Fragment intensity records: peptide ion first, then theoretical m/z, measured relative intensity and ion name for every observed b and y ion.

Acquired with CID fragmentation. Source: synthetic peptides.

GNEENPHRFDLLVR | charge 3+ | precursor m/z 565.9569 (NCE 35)
576.835  999 y9++
762.900  557 y12++
459.780  411 y7++
698.378  403 y11++
633.857  341 y10++
598.758  178 b10++
500.355  176 y4
467.710  156 b8++
528.309  150 y8++
541.244  125 b9++
544.200  73 b5
615.382  68 y5
778.311  65 b7
761.376  64 b13++
655.300  52 b11++
387.271  49 y3
711.842  46 b12++
172.072  35 b2
301.114  35 b3
430.157  27 b4
641.253  16 b6
274.187  15 y2
175.119  14 y1
918.552  5 y7
934.413  3 b8
389.659  3 b7++
308.195  1 y5++
1081.481  1 b9
1422.676  1 b12

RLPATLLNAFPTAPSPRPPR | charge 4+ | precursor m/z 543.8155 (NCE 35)
475.793  999 b9++
538.304  918 y10++
611.838  791 y11++
704.378  313 y13++
359.205  237 y10+++
408.228  223 y11+++
647.357  220 y12++
440.274  210 b8++
652.414  161 b6
507.616  160 y14+++
525.326  142 y4
383.253  130 b7++
709.410  119 y6
489.778  92 y9++
648.377  87 b12++
439.254  77 y8++
950.578  74 b9
765.498  73 b7
732.422  64 b14++
403.735  63 y7++
683.896  59 b13++
539.330  56 b5
369.224  52 y3
602.672  50 y17+++
185.116  37 y3++
326.711  37 b6++
355.209  31 y6++
902.515  28 b17++
903.505  27 y17++
666.714  24 b19+++
549.327  24 b10++
1097.647  24 b10
877.500  20 y8
326.854  18 y9+++
270.169  18 b5++
270.192  18 b2
635.023  17 y18+++
175.119  17 y1
602.012  17 b17+++
806.463  16 y7
634.363  14 b18+++
824.464  13 b16++
367.245  13 b3
431.907  12 y12+++
237.142  11 y6+++
272.172  7 y2
879.541  7 b8
208.131  7 y5+++
622.378  6 y5
578.993  6 y16+++
817.462  6 y15++
999.568  4 b19++
263.166  3 y4++
184.126  3 b3++
293.172  2 y8+++
175.780  2 y4+++
1008.573  1 y19++

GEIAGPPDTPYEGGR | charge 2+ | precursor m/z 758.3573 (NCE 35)
544.754  999 y10++
1088.501  364 y10
1145.522  337 y11
608.783  192 y12++
678.321  165 y6
573.265  153 y11++
665.325  145 y13++
991.448  112 y9
779.368  76 y7
838.394  67 b9
1216.559  58 y12
428.214  52 b5
371.193  50 b4
300.155  49 b3
1227.553  32 b12
737.346  32 b8
894.395  26 y8
289.162  25 y3
525.267  19 b6
496.228  14 y9++
1098.510  13 b11
418.204  13 y4
622.320  12 b7
581.268  8 y5
1341.596  6 b14
1284.574  6 b13
390.188  5 y7++
935.447  3 b10
1329.643  3 y13
232.140  1 y2

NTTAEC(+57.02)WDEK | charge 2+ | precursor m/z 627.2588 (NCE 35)
1038.420  999 y8
937.372  647 y7
866.335  527 y6
737.292  411 y5
216.098  233 b2
391.182  170 y3
570.237  162 y9++
519.714  160 y8++
978.362  140 b8
577.262  137 y4
517.225  134 b5
276.155  106 y2
863.335  64 b7
1107.405  55 b9
388.183  45 b4
677.256  38 b6
317.146  37 b3
469.190  17 y7++
433.671  10 y6++
369.150  6 y5++
1139.467  6 y9

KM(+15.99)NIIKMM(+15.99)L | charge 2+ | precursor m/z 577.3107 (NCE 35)
513.263  999 y8++
511.763  850 b8++
1025.519  685 y8
651.357  655 y5
538.273  574 y4
878.484  503 y7
503.265  441 b4
616.349  439 b5
410.178  344 y3
744.444  313 b6
279.137  303 y2
875.484  265 b7
764.441  236 y6
438.246  147 b7++
276.138  88 b2
390.181  74 b3
1022.520  34 b8
252.136  12 b4++
326.182  10 y5++

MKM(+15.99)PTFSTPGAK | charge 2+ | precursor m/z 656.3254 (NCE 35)
905.473  999 y9
1052.508  320 y10
526.758  242 y10++
407.178  195 b3
260.143  165 b2
473.272  114 y5
590.805  100 y11++
372.224  85 y4
1165.538  71 b11
519.243  60 b9++
940.427  55 b8
583.273  55 b11++
1037.479  53 b9
808.420  51 y8
707.372  50 y7
752.347  50 b6
560.304  45 y6
839.379  38 b7
470.717  32 b8++
275.171  29 y3
453.240  22 y9++
605.279  22 b5
354.190  21 y7++
1094.501  15 b10
504.231  12 b4
1180.603  8 y11
420.193  8 b7++
218.150  5 y2

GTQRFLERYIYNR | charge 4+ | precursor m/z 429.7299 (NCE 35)
514.600  999 b12+++
338.510  479 y7+++
452.225  358 y3
443.236  228 b4
352.198  210 b6++
576.301  181 b9++
416.719  173 b7++
159.076  162 b2
637.338  152 y9++
289.162  140 y2
295.656  127 b5++
632.844  94 b10++
287.135  65 b3
376.205  61 y8+++
553.630  52 y12+++
384.537  45 b9+++
222.122  42 b4++
175.119  41 y1
226.616  34 y3++
590.305  32 b5
728.373  30 y5
283.158  13 y4++
476.586  12 b11+++
703.389  9 b6
714.375  6 b11++
771.397  3 b12++
715.389  3 y10++
425.228  2 y9+++
145.085  1 y2++
832.431  1 b7
829.942  1 y12++
884.474  1 y6
779.418  1 y11++

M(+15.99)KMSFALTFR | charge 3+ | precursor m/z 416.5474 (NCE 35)
423.235  999 y3
356.661  768 b6++
536.319  706 y4
712.316  513 b6
407.178  485 b3
322.187  408 y2
268.663  354 y4++
175.119  309 y1
641.279  265 b5
463.727  255 b8++
321.143  202 b5++
537.262  197 b9++
607.356  160 y5
304.182  141 y5++
212.121  107 y3++
494.210  85 b4
377.716  66 y6++
486.752  64 y8++
550.800  44 y9++
825.400  36 b7
276.138  33 b2
247.609  25 b4++
754.425  12 y6
421.232  6 y7++
204.093  6 b3++
926.447  1 b8
138.572  1 b2++

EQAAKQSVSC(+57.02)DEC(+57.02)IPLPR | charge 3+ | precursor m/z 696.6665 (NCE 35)
482.309  999 y4
803.845  188 b14++
623.781  167 y10++
755.423  142 y6
915.945  123 y16++
595.393  123 y5
272.172  123 y2
908.914  97 b16++
667.288  69 b12++
842.437  68 b8
999.493  57 y8
241.658  52 y4++
880.427  50 y15++
580.265  47 y9++
884.466  41 y7
385.256  40 y3
1246.555  40 y10
844.908  36 y14++
780.861  34 y13++
747.303  34 b13++
673.316  30 y11++
442.737  25 y7++
602.767  19 b11++
852.372  19 b15++
929.469  16 b9
656.336  15 b6
957.440  13 b17++
1159.523  13 y9
400.183  12 b4
743.368  10 b7
258.108  10 b2
1333.569  8 b12
528.278  8 b5
298.200  8 y5++
378.215  8 y6++
545.253  6 b10++
1204.526  6 b11
1606.684  5 b14
329.146  5 b3
500.250  5 y8++
1089.499  4 b10
421.722  4 b8++
716.832  3 y12++
465.238  2 b9++
328.672  1 b6++
1688.809  1 y14

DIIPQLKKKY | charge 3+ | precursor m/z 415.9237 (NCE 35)
509.326  999 y8++
229.118  109 b2
342.202  18 b3
404.258  13 y6++
404.750  13 b7++
532.845  6 b9++
340.229  4 y5++
565.868  3 y9++
566.366  3 y4
182.081  2 y1
310.176  2 y2
438.271  1 y3
567.314  1 b5
679.450  1 y5
283.687  1 y4++
439.255  1 b4
807.509  1 y6
680.398  1 b6
808.493  1 b7
904.561  1 y7
936.588  1 b8

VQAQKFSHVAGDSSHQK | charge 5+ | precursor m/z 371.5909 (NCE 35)
415.194  999 y8++
293.651  933 y5++
463.746  795 b8++
423.551  536 b12+++
433.874  499 y12+++
533.257  487 y10++
310.154  486 y9+++
228.134  479 b2
464.728  478 y9++
366.201  468 b10+++
355.841  392 y10+++
379.675  352 y7++
384.851  266 y11+++
385.209  266 b11+++
476.572  255 y13+++
412.230  229 y3
342.522  197 b9+++
576.773  189 y11++
499.262  175 y4
351.164  154 y6++
351.700  154 b6++
147.113  150 y1
234.445  146 y6+++
513.280  125 b9++
309.500  118 b8+++
275.171  113 y2
585.624  110 y16+++
577.309  107 b11++
427.230  88 b4
299.171  87 b3
586.294  82 y5
250.135  69 y4++
206.619  62 y3++
555.325  59 b5
701.321  45 y6
519.259  43 y14+++
758.343  38 y7
277.131  38 y8+++
634.823  37 b12++
481.572  33 b14+++
702.393  32 b6
569.945  29 b16+++
542.938  26 y15+++
829.380  20 y8
527.259  18 b15+++
548.799  16 b10++
714.355  15 y13++
721.855  9 b14++
678.339  9 b13++
278.166  7 b5++
1153.611  7 b11
790.384  7 b15++
138.082  6 y3+++
138.089  6 y2++
167.092  4 y4+++
196.103  4 y5+++
253.452  3 y7+++

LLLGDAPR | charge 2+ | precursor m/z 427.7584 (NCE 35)
628.341  999 y6
227.175  376 b2
515.257  342 y5
314.674  254 y6++
340.259  138 b3
371.216  117 y7++
458.236  67 y4
343.209  56 y3
175.119  33 y1
397.281  32 b4
512.308  30 b5
272.172  27 y2
741.425  23 y7
583.345  17 b6
680.398  13 b7
258.132  1 y5++

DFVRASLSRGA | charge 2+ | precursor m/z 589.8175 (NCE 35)
532.304  999 y10++
545.294  256 b10++
661.363  157 y7
516.783  117 b9++
518.272  85 b4
263.103  56 b2
789.425  55 b7
503.294  48 y5
458.770  45 y9++
876.457  38 b8
390.210  32 y4
676.341  28 b6
409.236  21 y8++
362.171  16 b3
303.178  12 y3
916.532  12 y9
438.732  10 b8++
817.464  10 y8
331.185  6 y7++
395.216  6 b7++
1089.580  4 b10
295.158  4 b5++
1032.558  4 b9
252.150  3 y5++
589.309  1 b5
1063.601  1 y10

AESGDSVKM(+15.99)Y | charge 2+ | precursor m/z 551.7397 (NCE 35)
902.392  999 y8
457.212  560 y3
451.700  412 y8++
201.087  284 b2
643.312  277 y5
329.117  272 y2
646.268  245 b7
774.363  238 b8
921.398  236 b9
815.360  216 y7
461.203  180 b9++
460.167  140 b5
758.339  100 y6
182.081  83 y1
288.119  72 b3
516.221  69 y9++
556.280  20 y4
345.140  18 b4
408.184  5 y7++
1031.435  4 y9
387.685  3 b8++
379.673  3 y6++
322.160  1 y5++